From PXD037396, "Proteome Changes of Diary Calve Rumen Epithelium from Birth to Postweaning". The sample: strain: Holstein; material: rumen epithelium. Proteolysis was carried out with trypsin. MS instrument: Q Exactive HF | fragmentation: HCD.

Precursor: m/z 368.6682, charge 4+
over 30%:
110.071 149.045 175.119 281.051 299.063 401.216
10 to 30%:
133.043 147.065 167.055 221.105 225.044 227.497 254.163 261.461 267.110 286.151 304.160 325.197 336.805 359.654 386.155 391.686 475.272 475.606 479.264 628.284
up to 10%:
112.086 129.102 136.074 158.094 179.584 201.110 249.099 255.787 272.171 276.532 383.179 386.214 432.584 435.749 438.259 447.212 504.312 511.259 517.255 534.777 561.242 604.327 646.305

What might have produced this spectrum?
EHHLEHQC(cam)PER
Assignment confidence: 99%

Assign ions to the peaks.
110.071: imm. H
112.086: imm. R-NH3
133.043: imm. C(cam)
158.094: y1-NH3
175.119: y1
201.110: y3^2
249.099: b2-H2O
267.110: b2
286.151: y2-H2O
304.160: y2
383.179: b6-H2O^2
386.155: b3-H2O
401.216: y3
447.212: b7-H2O^2
517.255: b4
561.242: y4
628.284: b5-H2O
646.305: b5

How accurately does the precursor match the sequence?
Taking 368.6678 as the calculated m/z, the error equals +1.0 ppm.

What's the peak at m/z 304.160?
Ion y2 is the peak at m/z 304.160: the last 2 residues (ER), charge 1+.

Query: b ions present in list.
b2, b4 and b5.